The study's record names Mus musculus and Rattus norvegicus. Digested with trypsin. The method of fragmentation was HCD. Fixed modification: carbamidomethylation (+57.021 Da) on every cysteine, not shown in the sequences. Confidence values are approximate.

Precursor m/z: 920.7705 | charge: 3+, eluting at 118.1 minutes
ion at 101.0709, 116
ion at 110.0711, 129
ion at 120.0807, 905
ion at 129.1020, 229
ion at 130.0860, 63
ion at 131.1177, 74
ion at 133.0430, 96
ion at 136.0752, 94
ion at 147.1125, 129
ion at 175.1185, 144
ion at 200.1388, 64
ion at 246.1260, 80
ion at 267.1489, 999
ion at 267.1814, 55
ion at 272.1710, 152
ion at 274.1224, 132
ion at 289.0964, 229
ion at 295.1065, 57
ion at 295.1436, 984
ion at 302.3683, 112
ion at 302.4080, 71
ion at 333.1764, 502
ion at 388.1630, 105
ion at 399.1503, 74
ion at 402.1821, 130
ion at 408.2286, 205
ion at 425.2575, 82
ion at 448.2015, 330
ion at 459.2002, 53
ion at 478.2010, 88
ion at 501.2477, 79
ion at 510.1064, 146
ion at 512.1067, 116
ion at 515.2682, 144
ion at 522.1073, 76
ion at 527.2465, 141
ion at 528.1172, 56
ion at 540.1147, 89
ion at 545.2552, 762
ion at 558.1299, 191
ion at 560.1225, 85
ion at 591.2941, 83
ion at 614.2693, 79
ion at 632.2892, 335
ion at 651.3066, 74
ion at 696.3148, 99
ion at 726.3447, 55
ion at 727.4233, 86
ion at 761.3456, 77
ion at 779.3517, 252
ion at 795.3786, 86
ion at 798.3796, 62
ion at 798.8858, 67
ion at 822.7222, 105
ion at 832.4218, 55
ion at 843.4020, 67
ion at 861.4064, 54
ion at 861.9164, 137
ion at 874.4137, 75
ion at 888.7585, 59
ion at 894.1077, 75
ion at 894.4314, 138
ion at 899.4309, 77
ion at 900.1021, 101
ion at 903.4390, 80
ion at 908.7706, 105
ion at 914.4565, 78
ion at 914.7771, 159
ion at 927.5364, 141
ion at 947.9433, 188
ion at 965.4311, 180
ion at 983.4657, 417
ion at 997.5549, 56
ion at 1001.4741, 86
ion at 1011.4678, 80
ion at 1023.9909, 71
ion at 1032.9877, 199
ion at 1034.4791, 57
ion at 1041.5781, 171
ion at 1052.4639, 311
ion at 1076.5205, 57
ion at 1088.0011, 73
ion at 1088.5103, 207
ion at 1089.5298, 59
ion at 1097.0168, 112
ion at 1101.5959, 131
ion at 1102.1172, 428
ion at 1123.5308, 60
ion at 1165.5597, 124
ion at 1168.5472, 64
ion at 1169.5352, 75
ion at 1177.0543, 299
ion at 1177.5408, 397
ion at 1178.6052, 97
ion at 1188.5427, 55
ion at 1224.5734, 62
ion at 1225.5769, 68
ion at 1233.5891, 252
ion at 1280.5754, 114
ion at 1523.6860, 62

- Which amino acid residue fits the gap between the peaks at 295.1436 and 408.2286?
  Gap 113.0850: leucine or isoleucine (L/I), residue mass 113.0841.

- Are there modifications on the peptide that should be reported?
  Yes. To report: deamidation on N21.

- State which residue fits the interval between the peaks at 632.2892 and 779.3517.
  Here the gap is 147.0625, a match for phenylalanine (F) with its residue mass of 147.0684.

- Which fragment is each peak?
  * 101.07 = imm. Q
* 120.08 = imm. F
* 129.10 = y1-H2O
* 130.09 = y1-NH3
* 133.04 = imm. C(cam)
* 147.11 = y1
* 200.14 = int. AK
* 246.13 = int. LC-CO
* 267.15 = a2
* 274.12 = int. LC
* 289.10 = int. CQ
* 295.14 = b2
* 333.18 = y3
* 388.16 = int. CQV
* 399.15 = int. PN[+0.9840]GE
* 402.18 = int. LCQ
* 408.23 = b3
* 448.20 = y4
* 459.20 = int. CQVA
* 501.25 = int. LCQV
* 527.25 = y5-H2O
* 545.26 = y5
* 614.27 = y6-H2O
* 632.29 = y6
* 696.31 = b5
* 761.35 = y7-H2O
* 779.35 = y7
* 795.38 = b6
* 798.38 = b14++
* 798.89 = b14++ isotope
* 822.72 = y22+++
* 861.92 = y15++
* 914.78 = parent-H2O+++
* 947.94 = y17++
* 965.43 = y8
* 983.47 = y18++
* 1023.99 = y19-H2O++
* 1032.99 = y19++
* 1052.46 = y9
* 1088.00 = y20-H2O++
* 1088.51 = y20-NH3++
* 1097.02 = y20++
* 1165.56 = y10
* 1168.55 = y21-NH3++
* 1177.05 = y21++
* 1177.54 = y21++ isotope
* 1224.57 = y22-H2O++
* 1233.59 = y22++
* 1280.58 = y11
* 1523.69 = y13

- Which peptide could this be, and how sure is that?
  FFLCQVAGDAKDKDISWFSPN[+0.9840]GEK
Confidence: very strong, 99%
Also possible: none close